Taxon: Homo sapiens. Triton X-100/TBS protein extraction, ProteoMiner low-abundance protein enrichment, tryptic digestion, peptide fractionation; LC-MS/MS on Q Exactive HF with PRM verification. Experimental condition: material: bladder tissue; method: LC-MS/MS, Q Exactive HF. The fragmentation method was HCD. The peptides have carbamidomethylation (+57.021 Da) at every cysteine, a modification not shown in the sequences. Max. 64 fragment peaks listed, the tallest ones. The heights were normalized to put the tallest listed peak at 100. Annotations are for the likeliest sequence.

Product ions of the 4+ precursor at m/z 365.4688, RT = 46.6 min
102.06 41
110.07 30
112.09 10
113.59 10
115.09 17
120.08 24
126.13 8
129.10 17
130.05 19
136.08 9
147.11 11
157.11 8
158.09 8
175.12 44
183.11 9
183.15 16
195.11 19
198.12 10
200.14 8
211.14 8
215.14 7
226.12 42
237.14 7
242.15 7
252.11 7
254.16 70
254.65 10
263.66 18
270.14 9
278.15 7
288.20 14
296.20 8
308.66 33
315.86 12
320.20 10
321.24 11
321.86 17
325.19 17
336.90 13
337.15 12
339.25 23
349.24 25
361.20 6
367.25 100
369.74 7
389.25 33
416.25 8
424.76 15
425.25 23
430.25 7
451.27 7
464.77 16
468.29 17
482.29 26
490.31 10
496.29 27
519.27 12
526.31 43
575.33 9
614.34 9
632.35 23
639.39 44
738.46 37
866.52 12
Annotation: 175.12 (y1) | 288.20 (y2) | 389.25 (y3) | 526.31 (y4) | 263.66 (y4(2+)) | 639.39 (y5) | 320.20 (y5(2+)) | 738.46 (y6) | 369.74 (y6(2+)) | 866.52 (y7) | 482.29 (y8(2+)) | 321.86 (y8(3+)) | 254.16 (b2) | 367.25 (b3) | 496.29 (b4) | 157.11 (y1-18) | 158.09 (y1-17) | 254.65 (y4-18(2+)) | 424.76 (y7-18(2+)) | 425.25 (y7-17(2+)) | 237.14 (b2-17) | 349.24 (b3-18) | 575.33 (b5-18) | 339.25 (a3) | 468.29 (a4) | 183.15 (int(PL-28)) | 198.12 (int(PQ-28)) | 211.14 (int(PL)) | 215.14 (int(TL)) | 226.12 (int(PQ)) | 325.19 (int(PQV)) | 451.27 (int(VLHT)) | 102.06 (Imm-E) | 110.07 (Imm-H) | 112.09 (Imm-R-17)
First choice: RPLEPQVLHTLR
Chance of being right: 0.99
Modifications: none | Monoisotopic mass: 1457.8467 Da | Mass error: -0.4 ppm | Backbone bonds with an ion: 10 of 11 | Protein match: SH2 domain-containing protein 3A (SH2D3A, Q9BRG2) | Location: 295-306 | Protein's organism: Homo sapiens | Order not fixed by the main ion series: R1-P2